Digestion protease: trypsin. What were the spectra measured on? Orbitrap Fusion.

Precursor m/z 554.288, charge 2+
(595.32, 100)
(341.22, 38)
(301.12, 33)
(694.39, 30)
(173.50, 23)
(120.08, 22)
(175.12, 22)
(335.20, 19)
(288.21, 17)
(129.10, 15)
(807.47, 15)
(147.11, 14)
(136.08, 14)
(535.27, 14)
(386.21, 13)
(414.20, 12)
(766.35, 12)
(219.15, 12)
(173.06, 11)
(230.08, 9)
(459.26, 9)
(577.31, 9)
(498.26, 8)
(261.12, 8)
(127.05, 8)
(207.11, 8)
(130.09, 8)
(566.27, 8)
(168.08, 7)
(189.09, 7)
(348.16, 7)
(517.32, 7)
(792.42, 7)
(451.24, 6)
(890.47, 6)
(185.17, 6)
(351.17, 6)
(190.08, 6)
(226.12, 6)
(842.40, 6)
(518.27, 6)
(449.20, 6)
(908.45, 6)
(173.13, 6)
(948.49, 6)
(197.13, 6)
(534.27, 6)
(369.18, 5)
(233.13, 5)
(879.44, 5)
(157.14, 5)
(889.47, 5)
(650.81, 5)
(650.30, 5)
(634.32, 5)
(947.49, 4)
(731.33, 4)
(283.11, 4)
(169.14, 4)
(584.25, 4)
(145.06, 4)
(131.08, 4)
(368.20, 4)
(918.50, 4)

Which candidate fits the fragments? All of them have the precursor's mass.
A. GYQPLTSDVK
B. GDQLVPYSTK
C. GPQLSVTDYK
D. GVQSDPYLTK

B, sequence GDQLVPYSTK. How many b and y ions does each candidate match? 1 for A, 9 for B, 1 for C and 1 for D.

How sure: 0.99
Matched peaks: 129.10 y1-H2O; 130.09 y1-NH3; 136.08 imm. Y; 145.06 a2; 147.11 y1; 169.14 int VP-CO; 173.06 b2; 189.09 int ST; 197.13 int VP; 233.13 int PY-CO; 261.12 int PY; 283.11 b3-H2O; 301.12 b3; 335.20 y3; 341.22 int QLV; 348.16 int PYS; 414.20 b4; 449.20 int PYST; 459.26 y8-H2O 2+; 498.26 y4; 577.31 y5-H2O; 595.32 y5; 694.39 y6; 807.47 y7; 918.50 y8-NH3